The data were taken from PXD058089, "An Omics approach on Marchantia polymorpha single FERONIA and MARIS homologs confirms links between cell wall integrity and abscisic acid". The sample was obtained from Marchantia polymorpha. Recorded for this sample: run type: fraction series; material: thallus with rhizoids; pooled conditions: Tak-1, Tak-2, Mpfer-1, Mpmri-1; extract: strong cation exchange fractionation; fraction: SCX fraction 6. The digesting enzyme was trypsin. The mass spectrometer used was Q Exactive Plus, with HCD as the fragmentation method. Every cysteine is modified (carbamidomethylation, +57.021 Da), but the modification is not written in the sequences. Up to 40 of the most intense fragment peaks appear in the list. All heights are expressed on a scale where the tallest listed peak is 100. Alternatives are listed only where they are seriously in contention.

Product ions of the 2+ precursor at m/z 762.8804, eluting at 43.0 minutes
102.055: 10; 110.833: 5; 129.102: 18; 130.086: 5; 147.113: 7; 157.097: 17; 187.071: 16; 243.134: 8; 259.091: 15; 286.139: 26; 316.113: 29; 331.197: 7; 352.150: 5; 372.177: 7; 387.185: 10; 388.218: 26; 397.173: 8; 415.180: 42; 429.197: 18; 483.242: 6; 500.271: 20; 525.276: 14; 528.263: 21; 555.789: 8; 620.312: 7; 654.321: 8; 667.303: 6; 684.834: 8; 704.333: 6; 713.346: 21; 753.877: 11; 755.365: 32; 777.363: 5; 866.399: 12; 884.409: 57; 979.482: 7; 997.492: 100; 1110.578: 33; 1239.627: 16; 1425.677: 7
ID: VGEEIIETEHGPSK
Conf.: almost certain, 99%
Other possibilities: none
Mods: none
Molecular formula: C65H105N17O25
Precursor error: -0.3 ppm
Matched intensity: 96%
Bond coverage: 12 of 13
Marked peaks:
- immonium E, 102.06
- a2, 129.10
- y1-NH3, 130.09
- y1, 147.11
- b2, 157.10
- int(GE), 187.07
- int(EI), 243.13
- int(EE), 259.09
- b3, 286.14
- int(GEE), 316.11
- y3, 331.20
- int(EEI), 372.18
- a4, 387.19
- y4, 388.22
- b4-H2O, 397.17
- b4, 415.18
- int(GEEI), 429.20
- a5, 500.27
- y5, 525.28
- b5, 528.26
- y10^2, 555.79
- y11^2, 620.31
- y6, 654.32
- y12^2, 684.83
- y13-H2O^2, 704.33
- y13^2, 713.35
- parent-H2O^2, 753.88
- y7, 755.37
- y8-H2O, 866.40
- y8, 884.41
- y9-H2O, 979.48
- y9, 997.49
- y10, 1110.58
- y11, 1239.63
- y13, 1425.68